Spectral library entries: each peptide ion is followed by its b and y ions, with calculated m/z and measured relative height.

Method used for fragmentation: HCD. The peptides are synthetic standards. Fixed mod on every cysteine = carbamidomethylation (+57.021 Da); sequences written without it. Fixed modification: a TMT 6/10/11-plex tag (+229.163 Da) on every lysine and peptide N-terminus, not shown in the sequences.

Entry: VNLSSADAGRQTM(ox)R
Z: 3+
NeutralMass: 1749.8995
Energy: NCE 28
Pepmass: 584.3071
peak_mz: [175.119, 329.239, 382.695, 418.214, 423.202, 443.282, 475.727, 551.261, 556.366, 598.278, 600.830, 643.398, 654.820, 664.860, 711.841, 715.383, 730.430, 788.901, 801.467, 916.494]
height: [13, 7, 1, 100, 1, 7, 1, 3, 5, 1, 4, 4, 1, 1, 2, 2, 2, 3, 1, 24]
label: ["y1+", "b1+", "y6++", "y7++", "y3+", "b2+", "y8++", "y4+", "b3+", "y11++", "b10++", "b4+", "y12++", "b11++", "y13++", "b12++", "b5+", "b13++", "b6+", "b7+"]

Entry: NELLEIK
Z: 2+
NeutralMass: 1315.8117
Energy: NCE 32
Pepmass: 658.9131
peak_mz: [344.213, 376.276, 473.256, 489.360, 586.340, 618.402, 699.424, 731.486, 828.466, 844.570, 941.551, 973.613]
height: [41, 80, 94, 78, 80, 59, 61, 65, 100, 53, 41, 26]
label: ["b1+", "y1+", "b2+", "y2+", "b3+", "y3+", "b4+", "y4+", "b5+", "y5+", "b6+", "y6+"]

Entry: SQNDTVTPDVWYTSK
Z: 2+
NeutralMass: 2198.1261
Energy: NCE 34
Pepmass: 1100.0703
peak_mz: [317.202, 376.276, 445.261, 463.308, 559.304, 564.355, 674.331, 727.419, 775.378, 874.447, 913.498, 975.494, 1012.567, 1127.593, 1187.574, 1224.646, 1286.643, 1325.694, 1424.762, 1472.722, 1525.810]
height: [23, 35, 16, 41, 13, 52, 100, 43, 45, 64, 37, 57, 38, 4, 34, 49, 13, 23, 4, 7, 8]
label: ["b1+", "y1+", "b2+", "y2+", "b3+", "y3+", "b4+", "y4+", "b5+", "b6+", "y5+", "b7+", "y6+", "y7+", "b9+", "y8+", "b10+", "y9+", "y10+", "b11+", "y11+"]

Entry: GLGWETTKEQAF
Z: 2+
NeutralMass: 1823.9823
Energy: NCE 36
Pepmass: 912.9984
peak_mz: [166.086, 287.192, 400.276, 457.297, 643.377, 666.390, 730.911, 772.419, 794.940, 830.459, 851.482, 873.467, 952.530, 974.514, 1053.578, 1182.620, 1368.700, 1425.721]
height: [4, 57, 50, 50, 33, 40, 96, 50, 100, 54, 24, 23, 19, 16, 31, 23, 9, 17]
label: ["y1+", "b1+", "b2+", "b3+", "b4+", "b8++", "b9++", "b5+", "b10++", "b11++", "y5+", "b6+", "y6+", "b7+", "y7+", "y8+", "y9+", "y10+"]

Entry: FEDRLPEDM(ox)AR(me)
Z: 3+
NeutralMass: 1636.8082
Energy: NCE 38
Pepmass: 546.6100
peak_mz: [189.135, 260.172, 374.668, 377.239, 389.208, 407.207, 445.750, 506.281, 509.261, 522.234, 558.798, 566.774, 616.311, 621.308, 651.277, 689.829, 725.348, 748.329, 1231.616]
height: [51, 22, 11, 24, 76, 14, 13, 58, 18, 5, 21, 15, 100, 60, 6, 9, 5, 17, 3]
label: ["y1+", "y2+", "y6++", "b1+", "b4++", "y3+", "b5++", "b2+", "y8++", "y4+", "b7++", "y9++", "b8++", "b3+", "y5+", "b9++", "b10++", "y6+", "b8+"]

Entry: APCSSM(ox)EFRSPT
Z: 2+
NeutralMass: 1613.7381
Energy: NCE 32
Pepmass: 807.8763
peak_mz: [217.118, 301.207, 304.150, 398.260, 460.251, 558.291, 607.320, 645.323, 656.305, 657.776, 699.821, 732.355, 736.362, 748.347, 879.390, 1008.433, 1057.462, 1155.501, 1217.493, 1314.545]
height: [16, 100, 7, 2, 2, 4, 31, 5, 24, 17, 14, 5, 3, 3, 2, 10, 3, 2, 2, 20]
label: ["y2+", "b1+", "y3+", "b2+", "y4+", "b3+", "y5+", "b4+", "b9++", "y11++", "b10++", "b5+", "y6+", "b11++", "b6+", "b7+", "y9+", "b8+", "y10+", "y11+"]